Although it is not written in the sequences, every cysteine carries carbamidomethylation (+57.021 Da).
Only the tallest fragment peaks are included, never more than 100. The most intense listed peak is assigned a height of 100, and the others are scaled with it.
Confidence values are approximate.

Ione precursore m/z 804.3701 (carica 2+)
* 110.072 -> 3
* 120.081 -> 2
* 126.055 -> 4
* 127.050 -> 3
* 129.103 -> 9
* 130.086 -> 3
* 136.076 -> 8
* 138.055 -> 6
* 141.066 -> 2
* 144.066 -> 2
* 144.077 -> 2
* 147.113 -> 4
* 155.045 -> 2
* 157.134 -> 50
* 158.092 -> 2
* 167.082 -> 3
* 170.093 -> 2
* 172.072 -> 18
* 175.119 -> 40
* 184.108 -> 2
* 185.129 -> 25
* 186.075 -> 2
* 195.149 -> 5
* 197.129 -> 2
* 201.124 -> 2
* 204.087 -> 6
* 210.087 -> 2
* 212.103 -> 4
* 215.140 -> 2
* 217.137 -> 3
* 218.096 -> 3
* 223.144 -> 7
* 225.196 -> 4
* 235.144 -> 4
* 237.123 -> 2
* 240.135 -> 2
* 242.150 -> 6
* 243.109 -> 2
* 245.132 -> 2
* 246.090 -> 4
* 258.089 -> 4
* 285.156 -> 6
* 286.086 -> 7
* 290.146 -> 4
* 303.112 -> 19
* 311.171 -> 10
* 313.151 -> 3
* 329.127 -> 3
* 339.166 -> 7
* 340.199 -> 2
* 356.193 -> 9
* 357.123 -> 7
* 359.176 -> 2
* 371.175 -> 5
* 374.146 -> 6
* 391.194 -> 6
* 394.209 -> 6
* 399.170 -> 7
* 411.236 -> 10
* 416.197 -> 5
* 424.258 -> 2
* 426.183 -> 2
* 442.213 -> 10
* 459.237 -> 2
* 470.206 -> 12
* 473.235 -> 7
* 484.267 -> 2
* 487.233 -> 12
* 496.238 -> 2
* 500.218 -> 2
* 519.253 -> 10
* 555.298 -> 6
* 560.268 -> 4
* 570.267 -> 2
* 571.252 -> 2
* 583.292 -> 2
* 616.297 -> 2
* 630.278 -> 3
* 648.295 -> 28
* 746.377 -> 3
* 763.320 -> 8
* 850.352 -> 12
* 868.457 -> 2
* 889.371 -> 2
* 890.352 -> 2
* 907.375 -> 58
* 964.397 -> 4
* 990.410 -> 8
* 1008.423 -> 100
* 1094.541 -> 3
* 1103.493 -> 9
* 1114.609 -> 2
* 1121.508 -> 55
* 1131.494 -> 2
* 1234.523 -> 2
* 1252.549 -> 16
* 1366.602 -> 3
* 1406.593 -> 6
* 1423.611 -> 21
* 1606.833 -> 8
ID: AIGNMLTGSDEQTDR
Confidence: tentative, 50%
Alternative assignments: ALGNMLTGSDEQTDR - tentative, 50%
Assignments, assuming the first: {"1008.423": "y9", "907.375": "y8", "1121.508": "y10", "157.134": "a2", "175.119": "y1", "648.295": "y5", "185.129": "b2", "1423.611": "y13", "303.112": "internal-GNM", "172.072": "internal-GN", "1252.549": "y11", "470.206": "b5-NH3", "850.352": "y7", "487.233": "b5", "519.253": "y4", "356.193": "b4", "1103.493": "y10-H2O", "990.410": "y9-H2O", "763.320": "y6", "339.166": "b4-NH3", "285.156": "internal-IGN", "242.150": "b3", "1406.593": "y13-NH3", "391.194": "y3", "416.197": "internal-IGNM", "290.146": "y2", "246.090": "internal-NM", "630.278": "y5-H2O", "218.096": "internal-NM-CO", "217.137": "internal-ML-CO", "1366.602": "y12", "215.140": "internal-LT", "158.092": "y1-NH3", "359.176": "internal-NML", "889.371": "y8-H2O", "583.292": "b6-NH3", "245.132": "internal-ML", "890.352": "y8-NH3", "459.237": "a5", "197.129": "internal-LT-H2O", "144.077": "internal-GN-CO"}

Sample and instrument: The study's record names Spodoptera frugiperda and Trichoplusia ni. Experimental condition: strain: Sf21; material: cells; extract: tryptic peptides, high pH reversed-phase prefractionated; method: MaxQuant Andromeda peak list, HCD FTMS. Proteins were digested with trypsin. Note that fragments of known charge are reported as if singly charged.